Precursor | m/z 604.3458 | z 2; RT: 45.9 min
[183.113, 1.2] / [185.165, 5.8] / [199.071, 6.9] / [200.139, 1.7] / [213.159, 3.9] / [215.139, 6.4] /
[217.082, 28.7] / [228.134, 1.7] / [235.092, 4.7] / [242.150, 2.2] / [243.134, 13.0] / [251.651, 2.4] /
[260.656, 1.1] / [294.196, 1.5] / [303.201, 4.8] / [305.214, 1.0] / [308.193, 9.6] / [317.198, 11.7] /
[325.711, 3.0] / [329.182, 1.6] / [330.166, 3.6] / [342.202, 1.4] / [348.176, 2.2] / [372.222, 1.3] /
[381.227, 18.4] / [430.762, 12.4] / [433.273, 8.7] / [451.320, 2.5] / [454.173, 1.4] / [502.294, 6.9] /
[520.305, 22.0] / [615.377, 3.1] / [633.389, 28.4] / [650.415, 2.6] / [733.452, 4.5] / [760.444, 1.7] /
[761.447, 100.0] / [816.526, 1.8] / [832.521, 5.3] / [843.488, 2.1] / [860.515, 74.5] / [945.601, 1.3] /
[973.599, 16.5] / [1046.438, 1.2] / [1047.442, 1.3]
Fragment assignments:
235.09 y2+
348.18 y3+
433.27 b1+
520.31 b2+
633.39 b3+
761.45 b4+
860.52 b5+
973.60 b6+
217.08 y2-H2O+
330.17 y3-H2O+
502.29 b2-H2O+
615.38 b3-H2O+
843.49 b5-NH3+
733.45 a4+
832.52 a5+
945.60 a6+
185.17 internal-VI-CO
200.14 internal-QV-CO
213.16 internal-VI
215.14 internal-IE-CO
228.13 internal-QV
242.15 internal-LQ
243.13 internal-IE
329.18 internal-SLQ
342.20 internal-VIE
305.21 intact tag
Candidate sequences:
* [TMTpro]-QSLQVIES, probability 0.99
Modifications: a TMTpro tag on the N-terminus
Chemical formula: C46[13C]7H91N11[15N]2O18
Monoisotopic mass: 1206.6781 Da
Intensity explained: 80%
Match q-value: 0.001
Taxon: Mus musculus
Specificity: one end was not made by the enzyme
Order not shown by the fragments: E7-S8

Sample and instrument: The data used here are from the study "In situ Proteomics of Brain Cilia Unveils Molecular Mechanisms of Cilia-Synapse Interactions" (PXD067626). The sample was prepared from Mus musculus. The sample: extract: streptavidin-enriched biotinylated proteins; fraction: fraction 3. The digesting enzyme was trypsin. Note that fragmentation was by HCD.